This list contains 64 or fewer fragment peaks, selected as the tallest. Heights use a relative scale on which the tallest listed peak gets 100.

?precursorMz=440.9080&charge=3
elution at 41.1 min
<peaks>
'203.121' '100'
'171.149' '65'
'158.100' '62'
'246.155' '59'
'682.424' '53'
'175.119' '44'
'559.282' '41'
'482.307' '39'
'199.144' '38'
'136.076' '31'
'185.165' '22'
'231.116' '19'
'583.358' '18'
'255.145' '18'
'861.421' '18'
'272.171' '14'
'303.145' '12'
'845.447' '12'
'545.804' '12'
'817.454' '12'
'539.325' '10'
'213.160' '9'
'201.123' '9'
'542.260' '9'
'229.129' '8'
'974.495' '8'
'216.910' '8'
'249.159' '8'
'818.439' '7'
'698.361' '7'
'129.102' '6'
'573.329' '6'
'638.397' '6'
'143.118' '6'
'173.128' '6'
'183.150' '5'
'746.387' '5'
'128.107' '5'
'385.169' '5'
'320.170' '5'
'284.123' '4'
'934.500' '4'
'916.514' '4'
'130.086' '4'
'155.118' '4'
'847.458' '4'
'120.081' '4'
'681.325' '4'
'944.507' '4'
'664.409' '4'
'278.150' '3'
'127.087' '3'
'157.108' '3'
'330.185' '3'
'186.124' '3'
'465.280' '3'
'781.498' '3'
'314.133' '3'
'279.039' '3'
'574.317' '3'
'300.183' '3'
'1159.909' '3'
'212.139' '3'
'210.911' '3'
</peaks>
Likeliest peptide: MVVLYRPSEAR (confidence 99%)
Modified residues: none | Formula: C58H97N17O16S | Calculated mass: 1319.7020 Da | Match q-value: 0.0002 | Source protein: RNA-binding protein (PMI3410, B4F2B1) | Location: 81-91 | Taxon: Proteus mirabilis | Order not shown by the fragments: M1-V2, L4-R6, P7-E9
Annotated peaks: imm(Y) 136.076, y1-H2O 157.108, y1 175.119, a2 203.121, y2-NH3 229.129, b2 231.116, y2 246.155, internal-PSE 314.133, b3 330.185, internal-PSEA 385.169, y5-NH3 542.260, y9²⁺ 545.804, y5 559.282, y6-NH3 698.361, y7-NH3 861.421, y8-NH3 974.495

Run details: Species listed for the study: Candida albicans and Proteus mirabilis HI4320. Pellets were bead-beaten in SDS lysis buffer; supernatants were concentrated on C4 SPE. Proteins were reduced, alkylated, acetone-precipitated and digested with trypsin/LysC. Nano-LC on a 50 cm C18 column, positive ESI, Q Exactive HF data-dependent Top15 HCD, label-free. Cleaved with trypsin. Spectra were acquired on Q Exactive HF.